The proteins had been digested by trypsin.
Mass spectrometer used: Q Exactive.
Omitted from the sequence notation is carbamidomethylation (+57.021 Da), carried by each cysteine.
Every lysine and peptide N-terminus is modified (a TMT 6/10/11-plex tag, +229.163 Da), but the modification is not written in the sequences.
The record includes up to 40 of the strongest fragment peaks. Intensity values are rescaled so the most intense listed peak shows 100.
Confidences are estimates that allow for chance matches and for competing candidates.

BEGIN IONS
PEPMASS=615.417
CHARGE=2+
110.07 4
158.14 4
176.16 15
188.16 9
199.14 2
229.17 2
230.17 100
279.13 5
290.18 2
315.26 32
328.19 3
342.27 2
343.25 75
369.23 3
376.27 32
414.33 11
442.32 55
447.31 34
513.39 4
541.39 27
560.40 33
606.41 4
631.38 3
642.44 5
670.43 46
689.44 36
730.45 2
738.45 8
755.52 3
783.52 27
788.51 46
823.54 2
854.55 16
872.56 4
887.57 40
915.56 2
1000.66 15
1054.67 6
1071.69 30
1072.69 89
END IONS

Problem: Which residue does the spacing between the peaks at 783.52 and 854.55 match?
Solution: Taking the difference yields 71.03, in agreement with alanine (A), residue mass 71.04.

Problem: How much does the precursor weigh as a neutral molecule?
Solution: (m/z − 1.00728) × 2 = 1228.819 Da.

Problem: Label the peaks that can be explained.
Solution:
376.27	y1
447.31	y2
560.40	y3
689.44	y4
788.51	y5
887.57	y6
343.25	b1
442.32	b2
541.39	b3
670.43	b4
783.52	b5
854.55	b6
315.26	a1
414.33	a2
513.39	a3
642.44	a4
755.52	a5
606.41	precursor-18^2
199.14	int(VV)
328.19	int(VVE)
230.17	intact tag

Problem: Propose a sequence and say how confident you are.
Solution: LVVELAK
Match confidence: confident, 99%

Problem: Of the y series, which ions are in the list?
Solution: y1, y2, y3, y4, y5 and y6.